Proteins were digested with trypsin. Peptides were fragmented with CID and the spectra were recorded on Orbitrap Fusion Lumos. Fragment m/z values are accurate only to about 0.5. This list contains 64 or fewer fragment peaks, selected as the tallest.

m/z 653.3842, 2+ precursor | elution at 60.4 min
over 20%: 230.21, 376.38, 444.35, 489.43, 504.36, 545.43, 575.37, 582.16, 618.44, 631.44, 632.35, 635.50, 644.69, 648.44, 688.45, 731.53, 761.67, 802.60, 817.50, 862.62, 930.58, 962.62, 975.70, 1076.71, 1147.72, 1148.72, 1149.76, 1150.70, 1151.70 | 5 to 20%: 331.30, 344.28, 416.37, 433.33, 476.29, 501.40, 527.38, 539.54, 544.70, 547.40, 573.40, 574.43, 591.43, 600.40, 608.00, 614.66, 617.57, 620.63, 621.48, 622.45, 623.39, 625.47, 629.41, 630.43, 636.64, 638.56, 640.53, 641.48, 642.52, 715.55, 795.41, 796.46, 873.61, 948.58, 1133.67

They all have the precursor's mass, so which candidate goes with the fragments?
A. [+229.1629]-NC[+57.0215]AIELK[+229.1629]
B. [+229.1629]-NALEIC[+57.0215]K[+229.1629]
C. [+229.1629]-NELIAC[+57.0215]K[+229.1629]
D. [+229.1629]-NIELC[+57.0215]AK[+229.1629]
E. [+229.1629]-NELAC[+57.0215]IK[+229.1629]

Choose A, [+229.1629]-NC[+57.0215]AIELK[+229.1629]. Count of matched b and y ions: 12 for A, 4 for B, 4 for C, 4 for D and 6 for E.

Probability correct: 99%
Assigned peaks:
376.38,y1
489.43,y2
618.44,y3
731.53,y4
802.60,y5
962.62,y6
344.28,b1
504.36,b2
575.37,b3
688.45,b4
817.50,b5
930.58,b6
600.40,y3-H2O
476.29,a2
547.40,a3
644.69,prec-H2O++